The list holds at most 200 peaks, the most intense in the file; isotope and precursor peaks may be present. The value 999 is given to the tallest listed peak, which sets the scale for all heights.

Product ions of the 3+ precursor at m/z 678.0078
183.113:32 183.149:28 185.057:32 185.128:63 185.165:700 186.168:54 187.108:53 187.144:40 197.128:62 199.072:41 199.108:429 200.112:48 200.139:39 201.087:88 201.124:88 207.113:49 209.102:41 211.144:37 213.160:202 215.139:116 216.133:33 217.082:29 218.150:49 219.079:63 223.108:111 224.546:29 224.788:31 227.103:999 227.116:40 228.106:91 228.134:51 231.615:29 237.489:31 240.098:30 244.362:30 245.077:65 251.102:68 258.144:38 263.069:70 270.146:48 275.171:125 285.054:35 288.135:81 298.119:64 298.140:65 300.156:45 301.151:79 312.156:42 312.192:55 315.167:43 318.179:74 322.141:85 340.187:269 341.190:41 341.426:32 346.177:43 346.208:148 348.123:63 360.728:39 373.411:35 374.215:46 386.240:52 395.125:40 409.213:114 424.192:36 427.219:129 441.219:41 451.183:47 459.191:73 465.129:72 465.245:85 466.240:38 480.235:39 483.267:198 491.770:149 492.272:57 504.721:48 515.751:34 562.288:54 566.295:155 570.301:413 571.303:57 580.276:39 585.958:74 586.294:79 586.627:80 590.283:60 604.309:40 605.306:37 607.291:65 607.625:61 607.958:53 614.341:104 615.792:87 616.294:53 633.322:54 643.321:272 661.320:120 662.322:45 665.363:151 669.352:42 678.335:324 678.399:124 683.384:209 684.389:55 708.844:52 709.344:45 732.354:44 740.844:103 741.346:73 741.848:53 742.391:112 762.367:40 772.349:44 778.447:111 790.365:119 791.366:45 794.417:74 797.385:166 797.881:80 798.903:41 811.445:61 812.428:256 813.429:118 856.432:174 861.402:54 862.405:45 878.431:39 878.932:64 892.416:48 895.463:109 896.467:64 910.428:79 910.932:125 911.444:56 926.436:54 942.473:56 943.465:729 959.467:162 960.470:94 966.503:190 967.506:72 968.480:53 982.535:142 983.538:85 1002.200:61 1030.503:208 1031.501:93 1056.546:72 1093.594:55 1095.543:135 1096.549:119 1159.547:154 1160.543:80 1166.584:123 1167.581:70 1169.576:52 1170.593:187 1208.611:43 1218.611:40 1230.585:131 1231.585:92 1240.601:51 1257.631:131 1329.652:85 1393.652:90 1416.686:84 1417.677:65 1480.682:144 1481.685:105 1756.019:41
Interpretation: VIPEISYAEAM[Oxidation]ELSHAGAK (0.99)
PTMs: oxidation on M11
Monoisotopic mass: 2030.9983 Da
Precursor mass error: +1.6 ppm
Share of listed intensity explained: 50%
Bond coverage: 16 of 18
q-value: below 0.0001
Source protein: Aspartokinase/homoserine dehydrogenase (CT2030, Q8KAX1)
Species: Chlorobaculum tepidum
Neutral mass: 2031.002 Da
Marked peaks: a2 = 185.165; a2 isotope = 186.168; y2-H2O = 200.139; y2-NH3 = 201.124; b2 = 213.160; y2 = 218.150; y3-NH3 = 258.144; y3 = 275.171; int SYA = 322.141; int IPE = 340.187; int IPE isotope = 341.190; y4 = 346.208; int EAM[Oxidation] = 348.123; int PEIS = 427.219; int SYAE = 451.183; y5-NH3 = 466.240; y9 2+ = 480.235; y5 = 483.267; y10 2+ = 515.751; y6 = 570.301; y6 isotope = 571.303; y11 2+ = 580.276; int PEISY = 590.283; y12-NH3 2+ = 607.291; y12 2+ = 615.792; y12 2+ isotope = 616.294; int PEISYA = 661.320; int PEISYA isotope = 662.322; y7-H2O = 665.363; y7 = 683.384; y7 isotope = 684.389; y14-CH4SO 2+ = 708.844; y14-CH4SO 2+ isotope = 709.344; y14 2+ = 740.844; y14 2+ isotope = 741.346; y14 2+ 2nd isotope = 741.848; y8-H2O = 794.417; y15 2+ = 797.385; y15 2+ isotope = 797.881; y8 = 812.428; y8 isotope = 813.429; y17-CH4SO 2+ = 878.431; y17-CH4SO 2+ isotope = 878.932; y9-CH4SO = 895.463; y9-CH4SO isotope = 896.467; y17 2+ = 910.428; y17 2+ isotope = 910.932; b18 2+ = 943.465; y9 = 959.467; y9 isotope = 960.470; y10-CH4SO = 966.503; y10-CH4SO isotope = 967.506; y10 = 1030.503; y10 isotope = 1031.501; y11-CH4SO = 1095.543; y11-CH4SO isotope = 1096.549; y11 = 1159.547; y11 isotope = 1160.543; y12-CH4SO = 1166.584; y12-CH4SO isotope = 1167.581; y12 = 1230.585; y12 isotope = 1231.585; y13-CH4SO = 1329.652; y13 = 1393.652; y14-CH4SO = 1416.686; y14-CH4SO isotope = 1417.677; y14 = 1480.682; y14 isotope = 1481.685
Further peaks fit a co-eluting peptide: VSGGISNVSFSFR, 2+, precursor 678.85. Ions: b2 = 187.108; b4 = 301.151; y5 = 643.321; y6 = 742.391; y7 = 856.432; y9 = 1056.546; y11 = 1170.593; y12 = 1257.631

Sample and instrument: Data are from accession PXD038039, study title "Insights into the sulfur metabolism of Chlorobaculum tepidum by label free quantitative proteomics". organism=Chlorobaculum tepidum TLS. Enzyme: trypsin. The fragmentation method was HCD.